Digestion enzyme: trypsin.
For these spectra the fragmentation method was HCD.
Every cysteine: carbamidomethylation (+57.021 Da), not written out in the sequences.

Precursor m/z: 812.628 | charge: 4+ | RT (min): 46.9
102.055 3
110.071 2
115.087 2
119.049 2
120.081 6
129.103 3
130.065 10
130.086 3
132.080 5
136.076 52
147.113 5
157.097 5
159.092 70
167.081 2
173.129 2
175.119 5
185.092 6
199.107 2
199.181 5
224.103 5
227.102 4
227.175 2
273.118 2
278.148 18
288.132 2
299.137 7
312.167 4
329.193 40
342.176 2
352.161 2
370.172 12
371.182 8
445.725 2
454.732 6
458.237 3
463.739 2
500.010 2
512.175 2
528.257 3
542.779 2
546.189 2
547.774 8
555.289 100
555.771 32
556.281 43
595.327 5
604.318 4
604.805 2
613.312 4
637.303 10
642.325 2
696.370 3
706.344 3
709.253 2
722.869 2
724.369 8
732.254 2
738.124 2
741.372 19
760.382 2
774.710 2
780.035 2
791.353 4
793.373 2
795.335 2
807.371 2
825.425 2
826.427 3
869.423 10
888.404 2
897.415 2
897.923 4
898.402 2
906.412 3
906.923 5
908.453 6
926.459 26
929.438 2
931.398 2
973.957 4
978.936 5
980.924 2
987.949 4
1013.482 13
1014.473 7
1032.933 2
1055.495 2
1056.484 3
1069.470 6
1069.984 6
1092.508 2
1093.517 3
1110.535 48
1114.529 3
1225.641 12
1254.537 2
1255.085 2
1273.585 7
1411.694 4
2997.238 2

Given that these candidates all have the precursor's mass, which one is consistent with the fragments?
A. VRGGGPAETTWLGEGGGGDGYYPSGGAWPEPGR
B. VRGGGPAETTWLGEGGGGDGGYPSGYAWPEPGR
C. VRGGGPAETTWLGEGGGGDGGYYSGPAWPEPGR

A - VRGGGPAETTWLGEGGGGDGYYPSGGAWPEPGR.

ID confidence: confident, 99%
Matched peaks: y1 175.12, y3 329.19, y4 458.24, y5 555.29, y5++ 278.15, y6 741.37, y6++ 371.18, y8 869.42, y10 1013.48, y11 1110.54, y11++ 555.77, y12 1273.59, y12++ 637.30, b7 595.33, b8 724.37, b9 825.43, b10 926.46, b10++ 463.74, b12 1225.64, b12++ 613.31, b14 1411.69, b14++ 706.34, b20++ 906.41, b21++ 987.95, b22++ 1069.47, y3-NH3 312.17, y11-H2O 1092.51, y11-NH3 1093.52, b2-NH3++ 120.08, b10-H2O 908.45, b10-H2O++ 454.73, b11-H2O++ 547.77, b12-H2O++ 604.32, b12-NH3++ 604.81, b20-H2O++ 897.42, b20-NH3++ 897.92, b21-H2O++ 978.94, internal PS-CO 157.10, internal PS-H2O 167.08, internal PS 185.09, internal PE-CO 199.11, internal PE 227.10, internal SGGA 273.12, internal TW 288.13, internal PSGG 299.14, internal PSGGA 370.17, imm E 102.06, imm Y 136.08, imm W 159.09